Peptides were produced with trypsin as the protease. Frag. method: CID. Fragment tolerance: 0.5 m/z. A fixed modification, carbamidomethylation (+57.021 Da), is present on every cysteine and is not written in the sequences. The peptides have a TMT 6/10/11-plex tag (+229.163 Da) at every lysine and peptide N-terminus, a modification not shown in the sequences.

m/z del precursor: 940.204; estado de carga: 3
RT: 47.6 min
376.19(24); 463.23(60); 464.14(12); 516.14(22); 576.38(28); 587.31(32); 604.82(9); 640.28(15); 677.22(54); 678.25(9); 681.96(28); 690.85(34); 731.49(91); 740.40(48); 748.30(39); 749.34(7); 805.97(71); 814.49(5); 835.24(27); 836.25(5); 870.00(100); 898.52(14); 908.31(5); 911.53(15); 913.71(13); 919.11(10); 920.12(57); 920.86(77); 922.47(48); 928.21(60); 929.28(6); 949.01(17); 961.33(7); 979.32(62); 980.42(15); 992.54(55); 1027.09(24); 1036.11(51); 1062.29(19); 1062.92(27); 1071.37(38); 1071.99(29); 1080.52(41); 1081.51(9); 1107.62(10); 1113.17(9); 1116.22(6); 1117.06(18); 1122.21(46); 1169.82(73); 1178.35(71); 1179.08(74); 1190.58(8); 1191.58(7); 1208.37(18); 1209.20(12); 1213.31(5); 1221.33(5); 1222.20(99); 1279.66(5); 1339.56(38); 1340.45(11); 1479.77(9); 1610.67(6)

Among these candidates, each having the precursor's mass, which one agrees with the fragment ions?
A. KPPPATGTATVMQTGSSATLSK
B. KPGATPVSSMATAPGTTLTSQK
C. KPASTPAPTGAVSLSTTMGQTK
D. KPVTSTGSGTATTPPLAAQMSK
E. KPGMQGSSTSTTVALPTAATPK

A, sequence KPPPATGTATVMQTGSSATLSK. Matched fragment ions of the b and y series: 31 for A, 6 for B, 9 for C, 7 for D and 4 for E.

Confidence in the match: 99%
Fragment annotation:
870.00  b13^2
1222.20  b21^2
731.49  b11-H2O^2
920.86  b14^2
1179.08  b20^2
805.97  y14^2 or b12^2
979.32  y8
463.23  y2
992.54  b16^2
677.22  y4
1036.11  b17^2
922.47  y7
740.40  b11^2
1122.21  b19^2
1080.52  y9
748.30  y5
1339.56  y11
1071.37  b18^2
690.85  b10^2
587.31  b1
576.38  y3
681.96  b10-H2O^2
1062.92  b18-NH3^2 or b18-H2O^2
1027.09  b17-H2O^2
376.19  y1
1117.06  y21^2
949.01  b15^2
980.42  y8 M+1
911.53  b14-H2O^2
640.28  b9^2
464.14  y2 M+1
1340.45  y11 M+1
1107.62  b7
1113.17  b19-H2O^2
604.82  b8^2 or y10^2
678.25  y4 M+1
1081.51  y9 M+1
1479.77  b11
749.34  y5 M+1
1279.66  b9